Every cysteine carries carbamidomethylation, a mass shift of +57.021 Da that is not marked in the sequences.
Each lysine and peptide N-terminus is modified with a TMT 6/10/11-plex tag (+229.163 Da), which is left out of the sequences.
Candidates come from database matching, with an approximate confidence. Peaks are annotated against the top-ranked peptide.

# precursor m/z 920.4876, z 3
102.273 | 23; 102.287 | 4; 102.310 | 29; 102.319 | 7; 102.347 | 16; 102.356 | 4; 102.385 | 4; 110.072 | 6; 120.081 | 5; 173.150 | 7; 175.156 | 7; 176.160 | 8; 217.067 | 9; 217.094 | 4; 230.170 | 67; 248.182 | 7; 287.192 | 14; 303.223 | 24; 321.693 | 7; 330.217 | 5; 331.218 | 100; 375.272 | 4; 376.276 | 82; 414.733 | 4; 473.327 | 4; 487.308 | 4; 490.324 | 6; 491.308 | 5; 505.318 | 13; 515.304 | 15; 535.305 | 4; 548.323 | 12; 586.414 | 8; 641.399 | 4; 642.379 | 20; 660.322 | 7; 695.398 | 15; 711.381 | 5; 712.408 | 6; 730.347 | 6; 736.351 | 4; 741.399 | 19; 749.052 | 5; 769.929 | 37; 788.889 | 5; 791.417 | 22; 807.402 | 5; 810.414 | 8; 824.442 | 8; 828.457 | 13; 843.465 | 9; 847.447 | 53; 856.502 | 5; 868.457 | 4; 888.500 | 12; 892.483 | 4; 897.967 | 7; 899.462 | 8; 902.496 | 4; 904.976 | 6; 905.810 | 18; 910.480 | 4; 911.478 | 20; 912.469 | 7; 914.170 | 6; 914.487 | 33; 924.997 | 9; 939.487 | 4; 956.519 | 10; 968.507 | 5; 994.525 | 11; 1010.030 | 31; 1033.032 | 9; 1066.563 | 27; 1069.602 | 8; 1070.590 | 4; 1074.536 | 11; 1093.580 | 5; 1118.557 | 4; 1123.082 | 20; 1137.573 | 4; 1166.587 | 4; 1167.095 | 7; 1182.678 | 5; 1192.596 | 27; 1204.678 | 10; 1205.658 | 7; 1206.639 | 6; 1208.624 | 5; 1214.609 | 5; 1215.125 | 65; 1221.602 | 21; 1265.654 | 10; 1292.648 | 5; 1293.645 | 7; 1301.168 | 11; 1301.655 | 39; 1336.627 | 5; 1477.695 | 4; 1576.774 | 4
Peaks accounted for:
  376.276 y1
  491.308 y2
  548.323 y3
  695.398 y4
  824.442 y5
  911.478 y6
  1074.536 y7
  1221.602 y8
  1336.627 y9
  847.447 y10++
  1010.030 y13++
  1123.082 y15++
  749.052 y15+++
  1166.587 y16++
  1215.125 y17++
  810.414 y17+++
  331.218 b1
  515.304 b3
  741.399 b5
  1066.563 b8
  712.408 b9++
  769.929 b10++
  843.465 b11++
  924.997 b12++
  968.507 b13++
  1033.032 b14++
  1192.596 b17++
  807.402 y5-NH3
  303.223 a1
  487.308 a3
  914.487 parent-H2O+++
  120.081 F immonium
  230.170 whole tag
  1167.095 y16++ isotope
Candidate sequences:
1. TPSPEPIDKDFYSEFGDK [0.99]
Mods: only the fixed ones
Elemental formula: C118[13C]12H194N23[15N]3O39
Theoretical neutral mass: 2758.4310 Da
Matched intensity: 59%
From protein: Nischarin (Nisch, Q4G017)
Protein positions: 1280-1297
Species: Rattus norvegicus
Precursor neutral mass: 2758.441 Da
Order not shown by the fragments: P4-E5, P6-D8

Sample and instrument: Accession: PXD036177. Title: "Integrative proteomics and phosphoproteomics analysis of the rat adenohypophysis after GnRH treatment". Sample from Rattus norvegicus. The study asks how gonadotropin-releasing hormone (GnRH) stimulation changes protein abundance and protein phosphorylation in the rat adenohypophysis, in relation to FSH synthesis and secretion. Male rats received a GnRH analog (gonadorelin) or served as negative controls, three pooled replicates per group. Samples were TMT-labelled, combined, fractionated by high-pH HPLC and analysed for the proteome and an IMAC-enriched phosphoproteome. Conditions of this sample: material: adenohypophysis; multiplexed conditions: negative control and GnRH (gonadorelin) treated. Protein digestion was performed with trypsin. Spectra were acquired by HCD fragmentation; the instrument was Q Exactive HF.